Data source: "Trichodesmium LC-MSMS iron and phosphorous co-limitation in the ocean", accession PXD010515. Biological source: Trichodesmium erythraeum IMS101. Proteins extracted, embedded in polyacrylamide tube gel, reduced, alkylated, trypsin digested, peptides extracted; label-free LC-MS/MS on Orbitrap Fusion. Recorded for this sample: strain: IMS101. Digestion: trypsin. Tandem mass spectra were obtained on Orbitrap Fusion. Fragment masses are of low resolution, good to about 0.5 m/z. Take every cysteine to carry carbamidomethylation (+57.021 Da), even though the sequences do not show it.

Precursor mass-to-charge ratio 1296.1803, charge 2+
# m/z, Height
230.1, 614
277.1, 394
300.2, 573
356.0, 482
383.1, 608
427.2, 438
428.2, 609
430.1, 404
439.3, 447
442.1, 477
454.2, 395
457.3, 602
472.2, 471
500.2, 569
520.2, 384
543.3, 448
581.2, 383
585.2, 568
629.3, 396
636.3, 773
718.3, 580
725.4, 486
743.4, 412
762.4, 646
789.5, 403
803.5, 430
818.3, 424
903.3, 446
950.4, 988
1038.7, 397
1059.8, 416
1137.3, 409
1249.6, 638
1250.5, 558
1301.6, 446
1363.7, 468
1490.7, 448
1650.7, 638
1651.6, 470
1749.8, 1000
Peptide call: TGALLEASVVCGAILADVSQANLYR
Conf.: 90%
Not ruled out: -
Modifications: only the fixed ones
Chemical formula: C112H187N31O37S
Calculated monoisotopic mass: 2590.3425 Da
Cleavages seen: 9 of 24
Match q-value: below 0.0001
Source protein: dimethylallyltranstransferase (Tery_4173, Q10X45)
Position in protein: 203-227
Taxon: Trichodesmium erythraeum
Measured neutral mass: 2590.346 Da
Stretches of unproven order: T1-A3, L4-E6, A7-S8, G12-I14, L15-D17, V18-Q20, A21-R25
Ions assigned: {"y16": 1749.8, "y8": 950.4, "y5": 636.3, "y11": 1249.6, "y15": 1650.7, "b3": 230.1, "b6": 585.2, "y11 M+1": 1250.5, "b8-18": 725.4, "y15 M+1": 1651.6, "y14": 1490.7, "b8": 743.4}